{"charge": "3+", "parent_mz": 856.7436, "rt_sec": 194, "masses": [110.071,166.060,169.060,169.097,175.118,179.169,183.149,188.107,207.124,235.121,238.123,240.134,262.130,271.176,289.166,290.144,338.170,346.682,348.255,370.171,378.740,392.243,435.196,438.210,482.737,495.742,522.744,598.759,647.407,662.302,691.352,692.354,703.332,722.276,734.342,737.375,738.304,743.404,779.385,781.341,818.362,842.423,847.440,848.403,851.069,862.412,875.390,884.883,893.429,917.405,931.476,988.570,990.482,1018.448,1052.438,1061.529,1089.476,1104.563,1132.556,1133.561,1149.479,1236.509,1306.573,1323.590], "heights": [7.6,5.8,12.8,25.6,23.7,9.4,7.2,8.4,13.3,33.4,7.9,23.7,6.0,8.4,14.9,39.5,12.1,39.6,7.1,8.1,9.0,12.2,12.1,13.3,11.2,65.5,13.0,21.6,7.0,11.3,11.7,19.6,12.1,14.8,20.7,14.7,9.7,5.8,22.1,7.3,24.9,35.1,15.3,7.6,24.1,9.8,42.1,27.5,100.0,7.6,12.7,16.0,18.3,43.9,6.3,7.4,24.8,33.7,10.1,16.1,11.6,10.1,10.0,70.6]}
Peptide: (tmtpro)-SQGDSNPAAIPHAAEDIQGDDR
Estimated probability: 0.99
Modified residues: a TMTpro tag on the N-terminus | Chemical formula: C99[13C]7H167N31[15N]2O41 | Error: -3.2 ppm | Intensity explained: 45% | Backbone bonds with an ion: 14 of 21 | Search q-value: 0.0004 | From protein: Platelet-activating factor acetylhydrolase IB subunit alpha2 (PAFAH1B2, P68402) | Residues: 2-23 | Order not shown by the fragments: Q2-D4, P11-H12, A14-E15, I17-D20
Ions assigned:
ion	m/z
immonium H	110.071
y1	175.118
internal-PAA	240.134
y2	290.144
internal-SNPA	370.171
b1	392.243
y12++	662.302
b4	692.354
y6	703.332
b5	779.385
y7	818.362
prec-NH3+++	851.069
b6	893.429
b7	990.482
y9	1018.448
b8	1061.529
y10	1089.476
a9	1104.563
b9	1132.556
y12-NH3	1306.573
y12	1323.590

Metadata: The sample was sourced from Homo sapiens. Experimental condition: run type: fraction series; material: spinal cord tissue; extract: high-pH reversed-phase peptide fraction; fraction: 28. Digest: trypsin. Run on Orbitrap Astral, fragmented with HCD.